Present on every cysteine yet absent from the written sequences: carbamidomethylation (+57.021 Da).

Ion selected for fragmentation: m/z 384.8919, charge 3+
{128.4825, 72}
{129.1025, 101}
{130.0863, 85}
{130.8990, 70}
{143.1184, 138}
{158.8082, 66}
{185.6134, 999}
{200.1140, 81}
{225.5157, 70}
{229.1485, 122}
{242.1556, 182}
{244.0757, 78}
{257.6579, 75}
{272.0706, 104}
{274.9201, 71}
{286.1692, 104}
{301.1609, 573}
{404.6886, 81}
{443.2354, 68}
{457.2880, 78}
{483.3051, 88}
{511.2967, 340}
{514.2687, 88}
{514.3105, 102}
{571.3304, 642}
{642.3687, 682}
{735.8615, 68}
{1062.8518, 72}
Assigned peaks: 642.3687 (y7), 571.3304 (y6), 301.1609 (b2), 511.2967 (b4), 229.1485 (y4++), 286.1692 (y6++), 514.3105 (y5), 129.1025 (y1-H2O), 483.3051 (a4), 130.0863 (y1-NH3), 200.1140 (b1), 457.2880 (y4), 257.6579 (y5++)
Call: (+43.01)-RTPIAGGPRGK [90%]
Molecular formula: C48H85N19O14 | Calculated mass: 1151.6523 Da | Matched intensity: 58% | Cleavages seen: 6 of 10 | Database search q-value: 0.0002 | Taxon: Trichoplusia ni | Measured neutral mass: 1151.654 Da | Order not fixed by the main ion series: P3-I4, P8-K11

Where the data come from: Species of origin: Trichoplusia ni. The sample: strain: High Five cells; material: purified recombinant human UBR4/KCMF1/CALM1 complex with copurified insect proteins; extract: HisTrap affinity and size-exclusion purification. Protease: trypsin. The spectra come from Orbitrap Exploris 480, and fragmentation was by HCD.